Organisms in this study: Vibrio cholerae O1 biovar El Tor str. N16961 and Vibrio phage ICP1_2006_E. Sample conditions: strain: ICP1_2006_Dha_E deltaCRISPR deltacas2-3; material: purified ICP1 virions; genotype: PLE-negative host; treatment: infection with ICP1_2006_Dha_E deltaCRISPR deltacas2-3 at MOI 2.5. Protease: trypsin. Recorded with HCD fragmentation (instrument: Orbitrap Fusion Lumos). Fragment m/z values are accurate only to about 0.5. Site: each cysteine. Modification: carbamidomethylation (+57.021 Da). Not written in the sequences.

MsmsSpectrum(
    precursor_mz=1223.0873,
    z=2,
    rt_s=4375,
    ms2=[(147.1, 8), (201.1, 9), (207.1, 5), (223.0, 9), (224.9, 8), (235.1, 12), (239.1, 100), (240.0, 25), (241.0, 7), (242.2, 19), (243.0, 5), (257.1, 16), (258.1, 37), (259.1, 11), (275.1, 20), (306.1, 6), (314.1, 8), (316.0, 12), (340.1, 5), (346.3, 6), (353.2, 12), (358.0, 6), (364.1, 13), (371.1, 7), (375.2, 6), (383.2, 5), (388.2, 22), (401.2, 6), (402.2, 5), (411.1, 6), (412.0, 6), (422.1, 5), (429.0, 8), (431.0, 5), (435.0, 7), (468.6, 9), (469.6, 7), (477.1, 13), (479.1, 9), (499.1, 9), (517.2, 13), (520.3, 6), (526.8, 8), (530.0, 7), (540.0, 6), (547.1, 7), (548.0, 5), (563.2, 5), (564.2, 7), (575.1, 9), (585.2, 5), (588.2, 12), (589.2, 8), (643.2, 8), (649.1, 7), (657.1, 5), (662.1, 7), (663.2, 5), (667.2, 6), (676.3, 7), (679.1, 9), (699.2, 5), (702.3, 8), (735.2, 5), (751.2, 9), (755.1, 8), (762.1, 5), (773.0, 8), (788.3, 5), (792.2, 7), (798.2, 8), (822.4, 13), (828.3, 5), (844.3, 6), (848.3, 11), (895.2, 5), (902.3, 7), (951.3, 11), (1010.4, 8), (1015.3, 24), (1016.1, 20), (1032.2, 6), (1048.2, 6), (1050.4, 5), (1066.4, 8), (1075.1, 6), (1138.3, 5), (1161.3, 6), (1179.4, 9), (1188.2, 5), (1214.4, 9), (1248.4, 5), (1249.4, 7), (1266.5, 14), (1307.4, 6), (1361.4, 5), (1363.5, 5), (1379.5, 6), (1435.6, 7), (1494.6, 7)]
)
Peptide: LGYSGNSTDDKQIDEAYAELQK
ID confidence: 0.99
Not ruled out: nothing close
Modified residues: none; Elemental formula: C104H161N27O41; Calculated monoisotopic mass: 2444.1343 Da; Precursor error: +10.5 ppm; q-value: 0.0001; Source protein: Putrescine-binding periplasmic protein (VC_1425, Q9KS36); Position in protein: 202-223; Stretches of unproven order: L1-S7, T8-D9, K11-Q12
What each peak is: {"258.1": "y2-NH3", "388.2": "y3", "275.1": "y2", "257.1": "y2-H2O", "1266.5": "b12", "517.2": "y4", "822.4": "y7", "316.0": "b3-H2O", "588.2": "y5", "679.1": "b7", "575.1": "b6-NH3", "751.2": "y6", "1179.4": "y10", "147.1": "y1", "1066.4": "y9", "1010.4": "b10", "1494.6": "b14", "564.2": "a6", "1249.4": "b12-NH3", "662.1": "b7-NH3", "1435.6": "y12", "371.1": "y3-NH3", "306.1": "a3", "1379.5": "b13", "1248.4": "b12-H2O", "895.2": "b9"}